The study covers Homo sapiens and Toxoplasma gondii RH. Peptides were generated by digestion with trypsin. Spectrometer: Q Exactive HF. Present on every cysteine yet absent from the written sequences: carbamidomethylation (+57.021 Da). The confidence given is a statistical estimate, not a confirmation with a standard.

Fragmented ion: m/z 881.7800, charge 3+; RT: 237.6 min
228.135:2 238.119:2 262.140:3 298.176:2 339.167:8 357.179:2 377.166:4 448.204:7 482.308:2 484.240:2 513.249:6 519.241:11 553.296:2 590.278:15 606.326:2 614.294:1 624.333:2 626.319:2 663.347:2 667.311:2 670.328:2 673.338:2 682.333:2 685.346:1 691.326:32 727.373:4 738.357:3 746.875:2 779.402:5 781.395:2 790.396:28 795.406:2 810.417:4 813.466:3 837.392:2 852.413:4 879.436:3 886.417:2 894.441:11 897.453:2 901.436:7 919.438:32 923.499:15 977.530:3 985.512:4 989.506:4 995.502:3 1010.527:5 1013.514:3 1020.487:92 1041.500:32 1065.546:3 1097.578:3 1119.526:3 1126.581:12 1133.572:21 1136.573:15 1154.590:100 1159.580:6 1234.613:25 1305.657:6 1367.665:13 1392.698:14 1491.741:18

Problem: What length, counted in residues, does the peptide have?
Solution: A total of 26 residues.

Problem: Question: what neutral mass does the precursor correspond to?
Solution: M = (m/z − 1.00728) × 3 = 2642.318 Da.

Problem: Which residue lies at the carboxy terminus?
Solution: Lysine, K.

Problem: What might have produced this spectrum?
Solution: GSSPVTIHDFLPSATLTEVTAAADDK - 99%

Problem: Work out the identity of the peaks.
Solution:
  262.140 y2
  377.166 y3
  448.204 y4
  519.241 y5
  590.278 y6
  691.326 y7
  790.396 y8
  919.438 y9
  1020.487 y10
  1133.572 y11
  1234.613 y12
  1305.657 y13
  1392.698 y14
  779.402 b8
  894.441 b9
  1041.500 b10
  1154.590 b11
  626.319 b12(2+)
  901.436 y9-18
  624.333 b7-18
  1136.573 b11-18
  746.875 b15-18(2+)
  298.176 internal PVT
  357.179 internal PSAT
  513.249 internal IHDF
  663.347 internal PVTIHD